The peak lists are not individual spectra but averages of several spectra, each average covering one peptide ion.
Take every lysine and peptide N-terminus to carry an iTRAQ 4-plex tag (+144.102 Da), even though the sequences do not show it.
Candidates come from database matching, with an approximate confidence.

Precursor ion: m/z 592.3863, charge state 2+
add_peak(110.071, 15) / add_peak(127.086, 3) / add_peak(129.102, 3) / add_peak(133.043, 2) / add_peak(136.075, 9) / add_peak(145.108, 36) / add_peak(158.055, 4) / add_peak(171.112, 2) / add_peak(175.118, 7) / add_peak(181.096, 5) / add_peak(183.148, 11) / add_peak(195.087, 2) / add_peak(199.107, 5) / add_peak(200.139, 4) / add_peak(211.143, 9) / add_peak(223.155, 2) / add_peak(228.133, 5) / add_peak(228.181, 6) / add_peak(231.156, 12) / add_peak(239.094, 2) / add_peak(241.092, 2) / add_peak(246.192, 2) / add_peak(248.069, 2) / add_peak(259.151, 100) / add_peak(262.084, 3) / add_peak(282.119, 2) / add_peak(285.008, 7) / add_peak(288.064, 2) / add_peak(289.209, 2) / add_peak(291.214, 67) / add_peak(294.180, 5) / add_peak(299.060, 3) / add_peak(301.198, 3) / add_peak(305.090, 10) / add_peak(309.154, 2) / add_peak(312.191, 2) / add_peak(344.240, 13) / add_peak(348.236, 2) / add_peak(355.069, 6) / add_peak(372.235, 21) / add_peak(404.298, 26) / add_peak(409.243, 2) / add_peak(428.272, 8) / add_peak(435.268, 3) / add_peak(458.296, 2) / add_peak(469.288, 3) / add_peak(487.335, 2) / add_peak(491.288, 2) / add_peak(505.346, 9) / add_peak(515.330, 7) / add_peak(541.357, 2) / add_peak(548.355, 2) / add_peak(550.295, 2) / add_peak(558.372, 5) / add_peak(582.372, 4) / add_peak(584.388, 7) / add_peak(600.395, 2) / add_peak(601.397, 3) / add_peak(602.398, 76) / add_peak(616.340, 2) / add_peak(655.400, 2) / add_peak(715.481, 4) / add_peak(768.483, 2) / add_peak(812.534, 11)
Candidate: NIPIPTLK
Est. probability: 99%
Elemental formula: C50[13C]6H98N12[15N]2O13
Cleavages seen: 7 of 7
Order taken from the database: none
Identified fragments:
cleaved tag	145.108
PT-CO internal	171.112
PT-H2O internal	181.096
IP-CO internal	183.148
PT internal	199.107
IP internal	211.143
a1	231.156
b1	259.151
y1	291.214
IPT-H2O internal	294.180
IPT internal	312.191
a2	344.240
b2	372.235
y2	404.298
PIPT internal	409.243
b3	469.288
y3-H2O	487.335
y3	505.346
b4	582.372
y4-H2O	584.388
y4	602.398
y5	715.481
y6	812.534

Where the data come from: Organism(s): Plasmodium falciparum. Fragment ions were generated by HCD.